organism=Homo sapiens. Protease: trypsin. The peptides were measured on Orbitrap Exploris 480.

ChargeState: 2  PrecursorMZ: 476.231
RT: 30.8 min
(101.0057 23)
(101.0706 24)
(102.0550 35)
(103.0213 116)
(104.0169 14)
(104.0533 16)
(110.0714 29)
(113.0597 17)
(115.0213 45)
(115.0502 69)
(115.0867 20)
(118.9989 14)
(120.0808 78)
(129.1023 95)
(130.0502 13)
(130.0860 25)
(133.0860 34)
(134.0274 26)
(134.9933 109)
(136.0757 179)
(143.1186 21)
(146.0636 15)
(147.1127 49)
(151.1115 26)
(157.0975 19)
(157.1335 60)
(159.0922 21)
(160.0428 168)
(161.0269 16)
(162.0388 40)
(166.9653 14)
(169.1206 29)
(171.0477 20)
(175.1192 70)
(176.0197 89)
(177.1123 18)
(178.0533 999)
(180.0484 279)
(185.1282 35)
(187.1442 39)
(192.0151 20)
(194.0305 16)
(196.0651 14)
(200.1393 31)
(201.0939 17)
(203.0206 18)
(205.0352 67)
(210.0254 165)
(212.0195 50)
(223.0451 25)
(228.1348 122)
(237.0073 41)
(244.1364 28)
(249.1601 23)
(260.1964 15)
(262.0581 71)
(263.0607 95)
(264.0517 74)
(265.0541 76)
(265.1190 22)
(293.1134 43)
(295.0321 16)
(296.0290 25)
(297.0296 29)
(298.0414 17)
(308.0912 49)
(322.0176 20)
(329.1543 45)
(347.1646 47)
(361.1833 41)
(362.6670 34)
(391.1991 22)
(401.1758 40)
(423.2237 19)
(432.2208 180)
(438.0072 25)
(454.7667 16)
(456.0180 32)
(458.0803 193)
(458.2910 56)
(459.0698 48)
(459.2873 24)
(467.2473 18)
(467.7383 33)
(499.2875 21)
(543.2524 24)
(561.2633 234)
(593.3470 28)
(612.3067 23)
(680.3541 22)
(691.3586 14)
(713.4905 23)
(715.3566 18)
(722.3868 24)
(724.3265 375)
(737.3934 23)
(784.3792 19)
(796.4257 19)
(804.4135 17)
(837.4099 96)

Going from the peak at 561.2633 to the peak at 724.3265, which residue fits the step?
The separation is 163.0632, consistent with tyrosine (Y) at residue mass 163.0633.

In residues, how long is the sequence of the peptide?
It has 8 residues.

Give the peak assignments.
y1 +R (175.1192), y3 +GE (361.1833), y4 +A (432.2208), y5 +E (561.2633), y6 +Y (724.3265), y6 2+ (362.6670), y7 +L (837.4099), b1 +(carb)-A (115.0502), b2 +L (228.1348), b3 +Y (391.1991), y5-H2O (543.2524), a2 (200.1393), imm. E (102.0550), imm. Y (136.0757)

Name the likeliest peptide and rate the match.
(carb)-ALYEAGER
ID confidence: 85%

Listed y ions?
y1, y3, y4, y5, y6 and y7.